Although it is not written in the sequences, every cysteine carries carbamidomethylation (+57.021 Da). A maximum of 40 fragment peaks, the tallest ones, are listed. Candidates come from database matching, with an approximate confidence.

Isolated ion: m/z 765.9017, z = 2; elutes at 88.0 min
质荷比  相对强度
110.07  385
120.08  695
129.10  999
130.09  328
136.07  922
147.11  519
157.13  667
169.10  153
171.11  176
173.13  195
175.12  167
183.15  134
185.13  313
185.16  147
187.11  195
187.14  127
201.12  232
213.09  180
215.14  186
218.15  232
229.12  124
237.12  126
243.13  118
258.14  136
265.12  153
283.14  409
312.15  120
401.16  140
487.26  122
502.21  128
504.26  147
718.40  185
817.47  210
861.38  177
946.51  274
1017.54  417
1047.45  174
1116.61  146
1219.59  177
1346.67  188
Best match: ALDDVAEVTLVEQ(+0.98)K (prob. 95%)
Mods: deamidation on Q13; Calculated mass: 1529.7825 Da; Cleavages seen: 8 of 13; Stretches of unproven order: A1-L2, T9-L10, V11-Q13
Peak assignments: 147.11: y1, 504.26: y4, 718.40: y6, 817.47: y7, 946.51: y8, 1017.54: y9, 1116.61: y10, 1346.67: y12, 185.13: b2, 129.10: y1-H2O, 130.09: y1-NH3, 258.14: y2-H2O, 157.13: a2

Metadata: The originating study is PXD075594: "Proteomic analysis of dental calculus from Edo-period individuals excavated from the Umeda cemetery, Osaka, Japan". Sample details: organism: Homo sapiens; material: dental calculus (archaeological). Protein cleavage by trypsin. Run on Q Exactive Plus, fragmented with HCD.